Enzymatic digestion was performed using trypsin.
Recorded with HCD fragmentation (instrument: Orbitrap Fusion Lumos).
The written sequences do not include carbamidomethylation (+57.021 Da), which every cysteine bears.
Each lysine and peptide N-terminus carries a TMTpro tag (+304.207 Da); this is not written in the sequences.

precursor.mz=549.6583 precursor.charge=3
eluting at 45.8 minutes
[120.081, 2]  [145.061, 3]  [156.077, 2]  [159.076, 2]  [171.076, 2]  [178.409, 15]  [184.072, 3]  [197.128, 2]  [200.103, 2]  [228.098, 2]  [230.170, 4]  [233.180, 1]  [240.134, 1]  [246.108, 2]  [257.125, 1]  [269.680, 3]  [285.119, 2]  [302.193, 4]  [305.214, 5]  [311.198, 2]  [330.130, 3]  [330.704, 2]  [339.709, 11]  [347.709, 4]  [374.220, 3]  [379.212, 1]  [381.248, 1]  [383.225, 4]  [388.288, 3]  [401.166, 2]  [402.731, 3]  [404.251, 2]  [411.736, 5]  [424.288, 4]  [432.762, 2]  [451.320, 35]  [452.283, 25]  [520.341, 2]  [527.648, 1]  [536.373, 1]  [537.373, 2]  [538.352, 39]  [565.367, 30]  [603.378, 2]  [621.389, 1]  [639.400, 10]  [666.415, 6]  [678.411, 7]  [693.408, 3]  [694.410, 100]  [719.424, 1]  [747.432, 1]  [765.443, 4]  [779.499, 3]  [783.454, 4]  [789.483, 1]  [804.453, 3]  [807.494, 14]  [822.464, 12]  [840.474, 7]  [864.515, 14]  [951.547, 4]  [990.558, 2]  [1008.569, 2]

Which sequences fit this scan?
1. FIEIGSGTSK: almost certain

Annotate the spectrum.
120.08,immonium F
145.06,GS internal
159.08,GT internal
228.10,SGT-H2O internal
246.11,SGT internal
269.68,y2++
305.21,cleaved tag
311.20,y3-H2O++
339.71,y4-H2O++
383.23,y5-H2O++
411.74,y6-H2O++
424.29,a1
451.32,y1
452.28,b1
520.34,y2-H2O
537.37,a2
538.35,y2
565.37,b2
621.39,y3-H2O
639.40,y3
666.42,a3
678.41,y4-H2O
694.41,b3
765.44,y5-H2O
779.50,a4
783.45,y5
789.48,b4-H2O
807.49,b4
822.46,y6-H2O
840.47,y6
864.52,b5
951.55,b6
990.56,b7-H2O
1008.57,b7

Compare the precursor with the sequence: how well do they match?
The computed m/z is 549.6585; the error is therefore -0.3 ppm.

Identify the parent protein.
RISC-loading complex subunit TARBP2 (TARBP2, Q15633), residues 201 to 210.

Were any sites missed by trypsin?
No, none.